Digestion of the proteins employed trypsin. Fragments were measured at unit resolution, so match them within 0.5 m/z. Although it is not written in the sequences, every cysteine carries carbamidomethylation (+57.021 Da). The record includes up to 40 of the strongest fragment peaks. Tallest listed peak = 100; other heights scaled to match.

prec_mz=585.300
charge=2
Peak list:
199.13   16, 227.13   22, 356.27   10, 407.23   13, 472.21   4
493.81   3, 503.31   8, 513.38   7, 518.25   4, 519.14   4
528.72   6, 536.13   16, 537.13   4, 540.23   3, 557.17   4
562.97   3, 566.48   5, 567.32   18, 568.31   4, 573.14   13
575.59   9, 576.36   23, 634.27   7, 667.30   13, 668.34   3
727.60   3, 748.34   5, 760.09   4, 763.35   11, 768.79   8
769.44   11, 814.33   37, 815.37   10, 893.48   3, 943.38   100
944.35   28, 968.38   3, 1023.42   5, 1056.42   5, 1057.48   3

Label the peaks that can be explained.
407.23 [y3 +PYK], 536.13 [y4 +E], 667.30 [y5 +M], 814.33 [y6 +F], 943.38 [y7 +E], 472.21 [y7++], 1056.42 [y8 +L], 528.72 [y8++], 227.13 [b2 +IL], 356.27 [b3 +E], 503.31 [b4 +F], 634.27 [b5 +M], 763.35 [b6 +E], 1023.42 [b8 +PY], 518.25 [y4-H2O], 199.13 [a2], 576.36 [precursor-H2O++], 537.13 [y4 isotope], 668.34 [y5 isotope], 815.37 [y6 isotope], 944.35 [y7 isotope], 1057.48 [y8 isotope]

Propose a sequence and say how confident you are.
ILEFMEPYK - confident

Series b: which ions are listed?
b2, b3, b4, b5, b6 and b8.

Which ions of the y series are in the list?
y3, y4, y5, y6, y7 and y8.